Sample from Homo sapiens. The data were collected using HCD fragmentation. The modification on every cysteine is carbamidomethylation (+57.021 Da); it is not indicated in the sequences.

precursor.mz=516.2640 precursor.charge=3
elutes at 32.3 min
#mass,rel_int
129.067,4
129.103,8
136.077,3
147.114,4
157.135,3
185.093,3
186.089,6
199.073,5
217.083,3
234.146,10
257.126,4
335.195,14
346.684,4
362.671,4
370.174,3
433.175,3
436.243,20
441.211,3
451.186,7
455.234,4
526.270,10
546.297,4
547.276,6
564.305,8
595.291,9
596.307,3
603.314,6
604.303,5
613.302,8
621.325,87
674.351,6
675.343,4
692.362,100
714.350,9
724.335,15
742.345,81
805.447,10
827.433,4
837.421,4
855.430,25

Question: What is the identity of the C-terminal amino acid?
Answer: K, that is, lysine.

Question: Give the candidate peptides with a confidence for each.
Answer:
1. KYYASEIAGQTTSK - confident

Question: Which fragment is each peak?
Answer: y1 (147.114) | y2 (234.146) | y3 (335.195) | y4 (436.243) | y5 (564.305) | y6 (621.325) | y7 (692.362) | y7(2+) (346.684) | y8 (805.447) | b3 (455.234) | b4 (526.270) | b5 (613.302) | b6 (742.345) | b7 (855.430) | y1-H2O (129.103) | y5-H2O (546.297) | y5-NH3 (547.276) | y6-H2O (603.314) | y6-NH3 (604.303) | y7-H2O (674.351) | b5-H2O (595.291) | b6-H2O (724.335) | b6-H2O(2+) (362.671) | b7-H2O (837.421) | a6 (714.350) | a7 (827.433) | internal-AG (129.067) | internal-GQ (186.089) | internal-SE-H2O (199.073) | internal-SE (217.083) | internal-AGQ (257.126) | internal-YASE (451.186) | Imm-Y (136.077)